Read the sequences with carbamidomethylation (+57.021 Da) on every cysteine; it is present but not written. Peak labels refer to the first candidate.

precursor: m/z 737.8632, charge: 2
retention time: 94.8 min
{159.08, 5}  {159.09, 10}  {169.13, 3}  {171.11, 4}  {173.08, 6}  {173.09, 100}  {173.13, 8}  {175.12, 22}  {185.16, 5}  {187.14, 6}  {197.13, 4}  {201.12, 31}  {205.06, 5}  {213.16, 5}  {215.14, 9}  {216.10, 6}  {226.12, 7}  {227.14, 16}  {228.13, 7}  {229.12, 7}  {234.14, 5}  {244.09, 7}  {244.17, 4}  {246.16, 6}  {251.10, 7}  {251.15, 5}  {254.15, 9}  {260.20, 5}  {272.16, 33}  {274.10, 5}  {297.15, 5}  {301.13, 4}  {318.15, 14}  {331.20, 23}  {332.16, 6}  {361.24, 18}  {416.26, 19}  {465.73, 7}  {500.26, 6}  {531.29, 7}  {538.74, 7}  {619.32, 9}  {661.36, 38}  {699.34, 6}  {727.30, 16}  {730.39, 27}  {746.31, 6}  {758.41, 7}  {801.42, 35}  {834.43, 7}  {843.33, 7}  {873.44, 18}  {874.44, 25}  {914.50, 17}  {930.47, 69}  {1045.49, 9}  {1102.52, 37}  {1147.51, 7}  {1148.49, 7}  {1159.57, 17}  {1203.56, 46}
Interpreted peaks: y2 +IK = 260.20; y3 +T = 361.24; y6 +GGW = 661.36; y8 +PD = 873.44; y9 +G = 930.47; y9++ = 465.73; y10 +D = 1045.49; y11 +G = 1102.52; y12 +T = 1203.56; b2 +TA = 173.09; b3 +V = 272.16; b8 = 699.34; b3-H2O = 254.15; a3 = 244.17; internal-TG = 159.08; internal-AV = 171.11; internal-VT-CO = 173.13; internal-TI-CO = 187.14; internal-TI-H2O = 197.13; internal-VT = 201.12; internal-TI = 215.14; internal-TGD = 274.10; internal-GGW = 301.13; immonium W = 159.09
Suggested sequence: TAVTGDGPDGGWTIK [0.99]
Mods: none; Chemical formula: C64H99N17O23; Calculated mass: 1473.7100 Da; Precursor mass error: +1.3 ppm; Backbone bonds with an ion: 10 of 14; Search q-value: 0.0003

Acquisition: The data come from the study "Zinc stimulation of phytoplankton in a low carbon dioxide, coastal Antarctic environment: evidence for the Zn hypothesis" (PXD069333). The digesting enzyme was trypsin. The instrument used was Orbitrap Fusion.